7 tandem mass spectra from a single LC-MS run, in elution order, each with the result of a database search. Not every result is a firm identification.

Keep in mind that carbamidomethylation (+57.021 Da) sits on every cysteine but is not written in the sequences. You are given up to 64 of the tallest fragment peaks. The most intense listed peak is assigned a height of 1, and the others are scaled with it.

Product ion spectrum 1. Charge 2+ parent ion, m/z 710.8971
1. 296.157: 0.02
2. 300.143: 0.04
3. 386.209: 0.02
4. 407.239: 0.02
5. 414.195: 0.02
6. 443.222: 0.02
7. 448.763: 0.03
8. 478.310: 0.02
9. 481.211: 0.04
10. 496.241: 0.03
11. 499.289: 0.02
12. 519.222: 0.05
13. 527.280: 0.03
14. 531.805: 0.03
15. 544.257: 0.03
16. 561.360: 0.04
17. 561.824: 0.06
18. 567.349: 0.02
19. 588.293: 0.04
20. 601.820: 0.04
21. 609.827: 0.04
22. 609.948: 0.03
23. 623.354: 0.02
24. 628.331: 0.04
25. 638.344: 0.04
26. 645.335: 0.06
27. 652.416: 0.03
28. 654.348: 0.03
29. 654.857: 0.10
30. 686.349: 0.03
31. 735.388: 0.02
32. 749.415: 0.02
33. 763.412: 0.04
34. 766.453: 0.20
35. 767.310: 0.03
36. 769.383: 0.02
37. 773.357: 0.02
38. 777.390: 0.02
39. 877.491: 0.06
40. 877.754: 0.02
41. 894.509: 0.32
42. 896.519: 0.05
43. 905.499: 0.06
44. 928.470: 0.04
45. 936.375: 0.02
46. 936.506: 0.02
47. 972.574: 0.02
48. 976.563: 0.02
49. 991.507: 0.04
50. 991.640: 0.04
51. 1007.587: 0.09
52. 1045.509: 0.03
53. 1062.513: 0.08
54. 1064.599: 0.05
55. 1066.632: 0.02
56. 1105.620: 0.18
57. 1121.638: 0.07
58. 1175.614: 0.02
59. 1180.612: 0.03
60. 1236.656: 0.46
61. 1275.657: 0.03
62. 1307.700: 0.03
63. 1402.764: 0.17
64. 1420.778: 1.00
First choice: IADGGIQNVGHIVK
Match confidence: very strong
Formula: C62H105N19O19; Calculated monoisotopic mass: 1419.7834 Da; Error: -2.6 ppm; Matched intensity: 60%; Bond coverage: 10 of 13; Specificity: one end was not made by the enzyme
Labelled peaks:
1. 296.157: 0.02 [unassigned]
2. 300.143: 0.04 [unassigned]
3. 386.209: 0.02 [unassigned]
4. 407.239: 0.02 [internal-VGHI]
5. 414.195: 0.02 [b5]
6. 443.222: 0.02 [unassigned]
7. 448.763: 0.03 [unassigned]
8. 478.310: 0.02 [y4-H2O]
9. 481.211: 0.04 [unassigned]
10. 496.241: 0.03 [unassigned]
11. 499.289: 0.02 [unassigned]
12. 519.222: 0.05 [unassigned]
13. 527.280: 0.03 [b6]
14. 531.805: 0.03 [unassigned]
15. 544.257: 0.03 [unassigned]
16. 561.360: 0.04 [unassigned]
17. 561.824: 0.06 [unassigned]
18. 567.349: 0.02 [unassigned]
19. 588.293: 0.04 [unassigned]
20. 601.820: 0.04 [unassigned]
21. 609.827: 0.04 [y12-H2O++]
22. 609.948: 0.03 [unassigned]
23. 623.354: 0.02 [unassigned]
24. 628.331: 0.04 [unassigned]
25. 638.344: 0.04 [unassigned]
26. 645.335: 0.06 [unassigned]
27. 652.416: 0.03 [y6]
28. 654.348: 0.03 [y13++]
29. 654.857: 0.10 [unassigned]
30. 686.349: 0.03 [unassigned]
31. 735.388: 0.02 [unassigned]
32. 749.415: 0.02 [y7-NH3]
33. 763.412: 0.04 [unassigned]
34. 766.453: 0.20 [y7]
35. 767.310: 0.03 [unassigned]
36. 769.383: 0.02 [b8]
37. 773.357: 0.02 [unassigned]
38. 777.390: 0.02 [unassigned]
39. 877.491: 0.06 [y8-NH3]
40. 877.754: 0.02 [unassigned]
41. 894.509: 0.32 [y8]
42. 896.519: 0.05 [unassigned]
43. 905.499: 0.06 [unassigned]
44. 928.470: 0.04 [unassigned]
45. 936.375: 0.02 [unassigned]
46. 936.506: 0.02 [unassigned]
47. 972.574: 0.02 [unassigned]
48. 976.563: 0.02 [unassigned]
49. 991.507: 0.04 [unassigned]
50. 991.640: 0.04 [unassigned]
51. 1007.587: 0.09 [y9]
52. 1045.509: 0.03 [b11-NH3]
53. 1062.513: 0.08 [b11]
54. 1064.599: 0.05 [y10]
55. 1066.632: 0.02 [unassigned]
56. 1105.620: 0.18 [unassigned]
57. 1121.638: 0.07 [y11]
58. 1175.614: 0.02 [b12]
59. 1180.612: 0.03 [unassigned]
60. 1236.656: 0.46 [y12]
61. 1275.657: 0.03 [unassigned]
62. 1307.700: 0.03 [y13]
63. 1402.764: 0.17 [unassigned]
64. 1420.778: 1.00 [precursor]

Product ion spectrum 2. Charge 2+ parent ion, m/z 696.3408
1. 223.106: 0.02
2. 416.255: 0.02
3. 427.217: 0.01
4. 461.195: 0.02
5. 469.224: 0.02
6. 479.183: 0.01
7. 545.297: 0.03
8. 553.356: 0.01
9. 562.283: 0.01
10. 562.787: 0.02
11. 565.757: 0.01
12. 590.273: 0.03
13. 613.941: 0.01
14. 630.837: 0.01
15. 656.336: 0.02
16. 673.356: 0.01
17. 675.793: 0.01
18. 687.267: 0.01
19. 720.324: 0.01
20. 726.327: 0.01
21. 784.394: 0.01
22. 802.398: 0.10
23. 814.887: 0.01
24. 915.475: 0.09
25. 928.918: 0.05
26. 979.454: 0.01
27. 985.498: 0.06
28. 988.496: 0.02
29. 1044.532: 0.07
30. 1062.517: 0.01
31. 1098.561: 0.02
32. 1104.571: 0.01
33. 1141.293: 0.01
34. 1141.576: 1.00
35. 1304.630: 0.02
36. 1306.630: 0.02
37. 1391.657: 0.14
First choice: SYPELEQEGLAR
Match confidence: very strong
Formula: C60H94N16O22; Calculated monoisotopic mass: 1390.6729 Da; Error: -4.2 ppm; Matched intensity: 80%; Bond coverage: 8 of 11; Specificity: one end was not made by the enzyme
Labelled peaks:
1. 223.106: 0.02 [a2]
2. 416.255: 0.02 [y4]
3. 427.217: 0.01 [unassigned]
4. 461.195: 0.02 [unassigned]
5. 469.224: 0.02 [internal-PELE]
6. 479.183: 0.01 [unassigned]
7. 545.297: 0.03 [y5]
8. 553.356: 0.01 [unassigned]
9. 562.283: 0.01 [y10-H2O++]
10. 562.787: 0.02 [unassigned]
11. 565.757: 0.01 [unassigned]
12. 590.273: 0.03 [b5]
13. 613.941: 0.01 [unassigned]
14. 630.837: 0.01 [unassigned]
15. 656.336: 0.02 [y6-NH3]
16. 673.356: 0.01 [y6]
17. 675.793: 0.01 [unassigned]
18. 687.267: 0.01 [unassigned]
19. 720.324: 0.01 [unassigned]
20. 726.327: 0.01 [unassigned]
21. 784.394: 0.01 [y7-H2O]
22. 802.398: 0.10 [y7]
23. 814.887: 0.01 [unassigned]
24. 915.475: 0.09 [y8]
25. 928.918: 0.05 [unassigned]
26. 979.454: 0.01 [unassigned]
27. 985.498: 0.06 [unassigned]
28. 988.496: 0.02 [unassigned]
29. 1044.532: 0.07 [y9]
30. 1062.517: 0.01 [unassigned]
31. 1098.561: 0.02 [unassigned]
32. 1104.571: 0.01 [unassigned]
33. 1141.293: 0.01 [unassigned]
34. 1141.576: 1.00 [y10]
35. 1304.630: 0.02 [y11]
36. 1306.630: 0.02 [unassigned]
37. 1391.657: 0.14 [precursor]

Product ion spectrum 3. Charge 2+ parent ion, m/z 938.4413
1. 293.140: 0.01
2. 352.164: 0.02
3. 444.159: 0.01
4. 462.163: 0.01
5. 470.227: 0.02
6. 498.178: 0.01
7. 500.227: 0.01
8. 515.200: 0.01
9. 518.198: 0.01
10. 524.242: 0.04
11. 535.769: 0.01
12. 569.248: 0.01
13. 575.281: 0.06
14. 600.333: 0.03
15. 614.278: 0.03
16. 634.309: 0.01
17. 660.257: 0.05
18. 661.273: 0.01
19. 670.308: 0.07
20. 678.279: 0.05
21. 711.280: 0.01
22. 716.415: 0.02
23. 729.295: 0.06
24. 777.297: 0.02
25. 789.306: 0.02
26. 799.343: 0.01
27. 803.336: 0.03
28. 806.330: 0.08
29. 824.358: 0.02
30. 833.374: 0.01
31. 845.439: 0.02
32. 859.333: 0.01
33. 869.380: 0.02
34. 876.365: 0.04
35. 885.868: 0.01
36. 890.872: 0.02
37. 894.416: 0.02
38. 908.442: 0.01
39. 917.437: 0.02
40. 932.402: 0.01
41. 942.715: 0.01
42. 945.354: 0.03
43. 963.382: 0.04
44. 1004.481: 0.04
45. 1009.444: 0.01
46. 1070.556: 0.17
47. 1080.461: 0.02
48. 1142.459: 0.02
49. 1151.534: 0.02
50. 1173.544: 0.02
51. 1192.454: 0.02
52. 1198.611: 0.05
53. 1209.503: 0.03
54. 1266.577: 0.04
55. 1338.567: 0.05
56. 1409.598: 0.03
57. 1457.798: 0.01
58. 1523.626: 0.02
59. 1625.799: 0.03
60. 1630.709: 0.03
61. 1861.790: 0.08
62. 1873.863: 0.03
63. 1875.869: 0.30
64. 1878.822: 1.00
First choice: SYTYYQPQEGSAVNLR
Match confidence: strong
Formula: C83H122N22O28; Calculated monoisotopic mass: 1874.8799 Da; Error: -6.3 ppm; Matched intensity: 16%; Bond coverage: 5 of 15; Specificity: one end was not made by the enzyme
Labelled peaks:
1. 293.140: 0.01 [unassigned]
2. 352.164: 0.02 [unassigned]
3. 444.159: 0.01 [unassigned]
4. 462.163: 0.01 [unassigned]
5. 470.227: 0.02 [unassigned]
6. 498.178: 0.01 [unassigned]
7. 500.227: 0.01 [unassigned]
8. 515.200: 0.01 [unassigned]
9. 518.198: 0.01 [unassigned]
10. 524.242: 0.04 [unassigned]
11. 535.769: 0.01 [unassigned]
12. 569.248: 0.01 [unassigned]
13. 575.281: 0.06 [unassigned]
14. 600.333: 0.03 [unassigned]
15. 614.278: 0.03 [unassigned]
16. 634.309: 0.01 [unassigned]
17. 660.257: 0.05 [b5-H2O]
18. 661.273: 0.01 [unassigned]
19. 670.308: 0.07 [unassigned]
20. 678.279: 0.05 [b5]
21. 711.280: 0.01 [unassigned]
22. 716.415: 0.02 [y7]
23. 729.295: 0.06 [unassigned]
24. 777.297: 0.02 [unassigned]
25. 789.306: 0.02 [b6-NH3]
26. 799.343: 0.01 [unassigned]
27. 803.336: 0.03 [unassigned]
28. 806.330: 0.08 [b6]
29. 824.358: 0.02 [unassigned]
30. 833.374: 0.01 [unassigned]
31. 845.439: 0.02 [y8]
32. 859.333: 0.01 [unassigned]
33. 869.380: 0.02 [unassigned]
34. 876.365: 0.04 [unassigned]
35. 885.868: 0.01 [unassigned]
36. 890.872: 0.02 [unassigned]
37. 894.416: 0.02 [unassigned]
38. 908.442: 0.01 [unassigned]
39. 917.437: 0.02 [unassigned]
40. 932.402: 0.01 [unassigned]
41. 942.715: 0.01 [unassigned]
42. 945.354: 0.03 [unassigned]
43. 963.382: 0.04 [unassigned]
44. 1004.481: 0.04 [unassigned]
45. 1009.444: 0.01 [unassigned]
46. 1070.556: 0.17 [y10]
47. 1080.461: 0.02 [unassigned]
48. 1142.459: 0.02 [b9-H2O]
49. 1151.534: 0.02 [unassigned]
50. 1173.544: 0.02 [unassigned]
51. 1192.454: 0.02 [unassigned]
52. 1198.611: 0.05 [y11]
53. 1209.503: 0.03 [unassigned]
54. 1266.577: 0.04 [unassigned]
55. 1338.567: 0.05 [unassigned]
56. 1409.598: 0.03 [unassigned]
57. 1457.798: 0.01 [unassigned]
58. 1523.626: 0.02 [unassigned]
59. 1625.799: 0.03 [y14]
60. 1630.709: 0.03 [unassigned]
61. 1861.790: 0.08 [unassigned]
62. 1873.863: 0.03 [unassigned]
63. 1875.869: 0.30 [unassigned]
64. 1878.822: 1.00 [unassigned]

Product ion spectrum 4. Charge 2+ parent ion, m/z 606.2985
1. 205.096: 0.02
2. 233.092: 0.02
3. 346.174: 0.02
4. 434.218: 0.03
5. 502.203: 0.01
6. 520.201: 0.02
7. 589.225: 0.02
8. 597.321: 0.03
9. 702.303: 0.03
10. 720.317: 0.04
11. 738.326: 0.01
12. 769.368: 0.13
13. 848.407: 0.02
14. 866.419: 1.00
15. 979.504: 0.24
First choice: TMLPGDYSSIK
Match confidence: strong
Formula: C53H86N12O18S; Calculated monoisotopic mass: 1210.5904 Da; Error: -6.5 ppm; Matched intensity: 90%; Bond coverage: 4 of 10; Specificity: one end was not made by the enzyme
Labelled peaks:
1. 205.096: 0.02 [unassigned]
2. 233.092: 0.02 [b2]
3. 346.174: 0.02 [b3]
4. 434.218: 0.03 [unassigned]
5. 502.203: 0.01 [unassigned]
6. 520.201: 0.02 [internal-PGDYS]
7. 589.225: 0.02 [unassigned]
8. 597.321: 0.03 [y5]
9. 702.303: 0.03 [unassigned]
10. 720.317: 0.04 [unassigned]
11. 738.326: 0.01 [unassigned]
12. 769.368: 0.13 [y7]
13. 848.407: 0.02 [y8-H2O]
14. 866.419: 1.00 [y8]
15. 979.504: 0.24 [y9]

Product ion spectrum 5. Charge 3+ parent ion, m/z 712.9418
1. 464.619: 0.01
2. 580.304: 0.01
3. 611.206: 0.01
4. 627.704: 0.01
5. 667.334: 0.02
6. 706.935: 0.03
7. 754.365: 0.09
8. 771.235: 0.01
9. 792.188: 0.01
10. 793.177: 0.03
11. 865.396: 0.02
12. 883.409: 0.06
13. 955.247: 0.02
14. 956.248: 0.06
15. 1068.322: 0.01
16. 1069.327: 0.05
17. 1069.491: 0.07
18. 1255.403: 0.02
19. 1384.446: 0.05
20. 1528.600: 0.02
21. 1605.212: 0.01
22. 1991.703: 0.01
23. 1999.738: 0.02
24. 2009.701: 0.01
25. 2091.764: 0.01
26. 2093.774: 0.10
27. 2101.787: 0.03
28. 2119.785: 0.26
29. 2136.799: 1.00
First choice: HNDDEQYIWESSAGGTFK plus an iron(III) ion in place of three protons (+52.911 Da), site not determined
Match confidence: weak
Labelled peaks:
1. 464.619: 0.01 [unassigned]
2. 580.304: 0.01 [y6]
3. 611.206: 0.01 [unassigned]
4. 627.704: 0.01 [b9++]
5. 667.334: 0.02 [y7]
6. 706.935: 0.03 [precursor-H2O+++]
7. 754.365: 0.09 [y8]
8. 771.235: 0.01 [unassigned]
9. 792.188: 0.01 [b6]
10. 793.177: 0.03 [unassigned]
11. 865.396: 0.02 [y9-H2O]
12. 883.409: 0.06 [y9]
13. 955.247: 0.02 [b7]
14. 956.248: 0.06 [unassigned]
15. 1068.322: 0.01 [b8]
16. 1069.327: 0.05 [unassigned]
17. 1069.491: 0.07 [y10]
18. 1255.403: 0.02 [unassigned]
19. 1384.446: 0.05 [unassigned]
20. 1528.600: 0.02 [unassigned]
21. 1605.212: 0.01 [unassigned]
22. 1991.703: 0.01 [unassigned]
23. 1999.738: 0.02 [y17]
24. 2009.701: 0.01 [unassigned]
25. 2091.764: 0.01 [unassigned]
26. 2093.774: 0.10 [unassigned]
27. 2101.787: 0.03 [unassigned]
28. 2119.785: 0.26 [unassigned]
29. 2136.799: 1.00 [precursor]

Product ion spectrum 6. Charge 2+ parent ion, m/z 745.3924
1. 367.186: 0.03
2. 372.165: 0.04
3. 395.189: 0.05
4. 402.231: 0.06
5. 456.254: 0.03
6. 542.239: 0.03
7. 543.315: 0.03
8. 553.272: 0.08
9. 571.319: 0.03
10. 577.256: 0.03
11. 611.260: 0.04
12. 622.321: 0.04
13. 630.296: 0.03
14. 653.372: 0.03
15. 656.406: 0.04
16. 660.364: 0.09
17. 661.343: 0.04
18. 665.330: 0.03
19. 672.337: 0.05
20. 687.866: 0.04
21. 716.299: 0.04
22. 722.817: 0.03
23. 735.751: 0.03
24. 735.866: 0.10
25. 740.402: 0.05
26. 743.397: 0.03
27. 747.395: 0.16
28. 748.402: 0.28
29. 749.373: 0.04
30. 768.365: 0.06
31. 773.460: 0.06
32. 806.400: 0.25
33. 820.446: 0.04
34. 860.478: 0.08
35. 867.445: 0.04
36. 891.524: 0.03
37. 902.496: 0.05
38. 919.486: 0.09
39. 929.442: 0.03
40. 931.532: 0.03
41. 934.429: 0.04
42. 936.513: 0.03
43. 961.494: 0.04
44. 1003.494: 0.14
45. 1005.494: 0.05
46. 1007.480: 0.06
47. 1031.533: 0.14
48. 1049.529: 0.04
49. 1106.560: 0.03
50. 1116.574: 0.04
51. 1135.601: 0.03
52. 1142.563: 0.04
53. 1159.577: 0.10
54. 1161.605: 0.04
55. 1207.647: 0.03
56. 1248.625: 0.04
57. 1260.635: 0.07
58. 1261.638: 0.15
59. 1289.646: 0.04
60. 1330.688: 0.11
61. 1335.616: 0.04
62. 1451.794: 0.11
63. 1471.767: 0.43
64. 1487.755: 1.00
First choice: NLTQEEIDVSLAR selected as M+2
Match confidence: strong
Formula: C62H106N18O24; Calculated monoisotopic mass: 1486.7627 Da; Matched intensity: 35%; Bond coverage: 6 of 12
Labelled peaks:
1. 367.186: 0.03 [unassigned]
2. 372.165: 0.04 [unassigned]
3. 395.189: 0.05 [unassigned]
4. 402.231: 0.06 [unassigned]
5. 456.254: 0.03 [unassigned]
6. 542.239: 0.03 [unassigned]
7. 543.315: 0.03 [unassigned]
8. 553.272: 0.08 [unassigned]
9. 571.319: 0.03 [unassigned]
10. 577.256: 0.03 [unassigned]
11. 611.260: 0.04 [unassigned]
12. 622.321: 0.04 [y11-NH3++]
13. 630.296: 0.03 [unassigned]
14. 653.372: 0.03 [unassigned]
15. 656.406: 0.04 [unassigned]
16. 660.364: 0.09 [y6]
17. 661.343: 0.04 [unassigned]
18. 665.330: 0.03 [unassigned]
19. 672.337: 0.05 [unassigned]
20. 687.866: 0.04 [unassigned]
21. 716.299: 0.04 [unassigned]
22. 722.817: 0.03 [unassigned]
23. 735.751: 0.03 [unassigned]
24. 735.866: 0.10 [precursor-NH3++]
25. 740.402: 0.05 [unassigned]
26. 743.397: 0.03 [unassigned]
27. 747.395: 0.16 [unassigned]
28. 748.402: 0.28 [unassigned]
29. 749.373: 0.04 [unassigned]
30. 768.365: 0.06 [unassigned]
31. 773.460: 0.06 [y7]
32. 806.400: 0.25 [unassigned]
33. 820.446: 0.04 [unassigned]
34. 860.478: 0.08 [unassigned]
35. 867.445: 0.04 [unassigned]
36. 891.524: 0.03 [unassigned]
37. 902.496: 0.05 [y8]
38. 919.486: 0.09 [unassigned]
39. 929.442: 0.03 [unassigned]
40. 931.532: 0.03 [unassigned]
41. 934.429: 0.04 [unassigned]
42. 936.513: 0.03 [unassigned]
43. 961.494: 0.04 [unassigned]
44. 1003.494: 0.14 [unassigned]
45. 1005.494: 0.05 [unassigned]
46. 1007.480: 0.06 [unassigned]
47. 1031.533: 0.14 [y9]
48. 1049.529: 0.04 [unassigned]
49. 1106.560: 0.03 [unassigned]
50. 1116.574: 0.04 [unassigned]
51. 1135.601: 0.03 [unassigned]
52. 1142.563: 0.04 [y10-NH3]
53. 1159.577: 0.10 [y10]
54. 1161.605: 0.04 [unassigned]
55. 1207.647: 0.03 [unassigned]
56. 1248.625: 0.04 [unassigned]
57. 1260.635: 0.07 [y11]
58. 1261.638: 0.15 [y11 isotope]
59. 1289.646: 0.04 [unassigned]
60. 1330.688: 0.11 [unassigned]
61. 1335.616: 0.04 [unassigned]
62. 1451.794: 0.11 [unassigned]
63. 1471.767: 0.43 [unassigned]
64. 1487.755: 1.00 [precursor]

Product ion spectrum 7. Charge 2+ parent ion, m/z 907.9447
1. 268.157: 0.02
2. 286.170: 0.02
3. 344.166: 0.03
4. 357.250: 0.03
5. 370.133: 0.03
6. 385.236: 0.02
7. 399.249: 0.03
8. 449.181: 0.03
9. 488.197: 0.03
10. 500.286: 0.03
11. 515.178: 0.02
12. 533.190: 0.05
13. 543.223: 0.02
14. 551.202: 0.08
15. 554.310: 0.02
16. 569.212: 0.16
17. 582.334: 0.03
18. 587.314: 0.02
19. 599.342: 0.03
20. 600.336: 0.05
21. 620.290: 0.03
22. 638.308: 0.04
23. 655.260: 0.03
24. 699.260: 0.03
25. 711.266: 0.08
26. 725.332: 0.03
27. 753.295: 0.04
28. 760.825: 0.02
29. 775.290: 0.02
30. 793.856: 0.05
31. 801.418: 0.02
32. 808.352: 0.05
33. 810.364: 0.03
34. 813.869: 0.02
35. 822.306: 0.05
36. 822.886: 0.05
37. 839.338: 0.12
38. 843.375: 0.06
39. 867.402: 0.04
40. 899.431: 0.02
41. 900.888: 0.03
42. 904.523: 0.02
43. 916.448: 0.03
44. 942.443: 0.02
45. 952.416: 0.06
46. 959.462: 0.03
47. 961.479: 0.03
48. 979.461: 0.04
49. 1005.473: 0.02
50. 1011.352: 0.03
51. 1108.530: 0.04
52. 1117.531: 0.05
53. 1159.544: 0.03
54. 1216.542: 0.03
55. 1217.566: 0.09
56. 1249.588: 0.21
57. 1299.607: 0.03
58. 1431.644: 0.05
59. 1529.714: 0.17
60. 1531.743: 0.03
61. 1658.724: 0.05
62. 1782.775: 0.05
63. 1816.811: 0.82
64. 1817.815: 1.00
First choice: ATIVDVGGGEGDASFALVH
Match confidence: weak
Labelled peaks:
1. 268.157: 0.02 [unassigned]
2. 286.170: 0.02 [b3]
3. 344.166: 0.03 [unassigned]
4. 357.250: 0.03 [a4]
5. 370.133: 0.03 [unassigned]
6. 385.236: 0.02 [b4]
7. 399.249: 0.03 [unassigned]
8. 449.181: 0.03 [unassigned]
9. 488.197: 0.03 [unassigned]
10. 500.286: 0.03 [unassigned]
11. 515.178: 0.02 [unassigned]
12. 533.190: 0.05 [unassigned]
13. 543.223: 0.02 [unassigned]
14. 551.202: 0.08 [unassigned]
15. 554.310: 0.02 [unassigned]
16. 569.212: 0.16 [unassigned]
17. 582.334: 0.03 [unassigned]
18. 587.314: 0.02 [unassigned]
19. 599.342: 0.03 [b6]
20. 600.336: 0.05 [unassigned]
21. 620.290: 0.03 [unassigned]
22. 638.308: 0.04 [unassigned]
23. 655.260: 0.03 [unassigned]
24. 699.260: 0.03 [unassigned]
25. 711.266: 0.08 [unassigned]
26. 725.332: 0.03 [unassigned]
27. 753.295: 0.04 [unassigned]
28. 760.825: 0.02 [unassigned]
29. 775.290: 0.02 [unassigned]
30. 793.856: 0.05 [unassigned]
31. 801.418: 0.02 [unassigned]
32. 808.352: 0.05 [unassigned]
33. 810.364: 0.03 [unassigned]
34. 813.869: 0.02 [unassigned]
35. 822.306: 0.05 [unassigned]
36. 822.886: 0.05 [unassigned]
37. 839.338: 0.12 [unassigned]
38. 843.375: 0.06 [unassigned]
39. 867.402: 0.04 [unassigned]
40. 899.431: 0.02 [b10]
41. 900.888: 0.03 [unassigned]
42. 904.523: 0.02 [unassigned]
43. 916.448: 0.03 [y9]
44. 942.443: 0.02 [unassigned]
45. 952.416: 0.06 [unassigned]
46. 959.462: 0.03 [unassigned]
47. 961.479: 0.03 [unassigned]
48. 979.461: 0.04 [unassigned]
49. 1005.473: 0.02 [unassigned]
50. 1011.352: 0.03 [unassigned]
51. 1108.530: 0.04 [unassigned]
52. 1117.531: 0.05 [unassigned]
53. 1159.544: 0.03 [y12]
54. 1216.542: 0.03 [y13]
55. 1217.566: 0.09 [unassigned]
56. 1249.588: 0.21 [unassigned]
57. 1299.607: 0.03 [unassigned]
58. 1431.644: 0.05 [unassigned]
59. 1529.714: 0.17 [y16]
60. 1531.743: 0.03 [unassigned]
61. 1658.724: 0.05 [unassigned]
62. 1782.775: 0.05 [unassigned]
63. 1816.811: 0.82 [unassigned]
64. 1817.815: 1.00 [unassigned]

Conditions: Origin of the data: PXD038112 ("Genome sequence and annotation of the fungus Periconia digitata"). Material from Periconia digitata was analysed. Sample details: strain: Y3 (CNCM I-4278); material: mycelium. The proteins had been digested by trypsin. The experiment used timsTOF Pro as its mass spectrometer.